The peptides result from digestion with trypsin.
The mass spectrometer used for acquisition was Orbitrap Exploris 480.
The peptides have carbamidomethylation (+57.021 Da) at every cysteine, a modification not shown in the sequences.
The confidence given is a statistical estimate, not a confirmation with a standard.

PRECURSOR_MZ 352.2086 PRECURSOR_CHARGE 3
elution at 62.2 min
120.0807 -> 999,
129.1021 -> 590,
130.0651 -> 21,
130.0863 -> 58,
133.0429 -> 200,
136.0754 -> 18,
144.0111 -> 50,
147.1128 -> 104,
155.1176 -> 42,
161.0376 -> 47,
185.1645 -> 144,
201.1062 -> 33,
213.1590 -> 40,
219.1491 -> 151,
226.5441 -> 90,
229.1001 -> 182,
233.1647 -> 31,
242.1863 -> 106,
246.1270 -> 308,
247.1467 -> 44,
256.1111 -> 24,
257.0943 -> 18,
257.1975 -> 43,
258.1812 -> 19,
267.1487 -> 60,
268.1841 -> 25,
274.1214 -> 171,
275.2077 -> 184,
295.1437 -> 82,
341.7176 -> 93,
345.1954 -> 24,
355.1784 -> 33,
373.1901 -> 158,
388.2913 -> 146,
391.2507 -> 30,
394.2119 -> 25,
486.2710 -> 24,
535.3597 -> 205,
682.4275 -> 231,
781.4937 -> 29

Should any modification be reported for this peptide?
None to report.

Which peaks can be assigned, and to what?
y1 at 147.1128, y2 at 275.2077, y3 at 388.2913, y4 at 535.3597, y4 2+ at 268.1841, y5 at 682.4275, y5 2+ at 341.7176, y6 at 781.4937, y6 2+ at 391.2507, b2 at 274.1214, b3 at 373.1901, y1-H2O at 129.1021, y1-NH3 at 130.0863, y2-H2O at 257.1975, y2-NH3 at 258.1812, b2-H2O at 256.1111, b3-H2O at 355.1784, a1 at 133.0429, a2 at 246.1270, a3 at 345.1954, internal LV-CO at 185.1645, internal LV at 213.1590, internal LK at 242.1863, internal FF-CO at 267.1487, internal FF at 295.1437, internal VFF at 394.2119, imm. F at 120.0807

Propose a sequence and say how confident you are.
CLVFFLKK 99%

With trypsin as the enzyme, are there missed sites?
Cleavage did not occur after K7; the total is 1.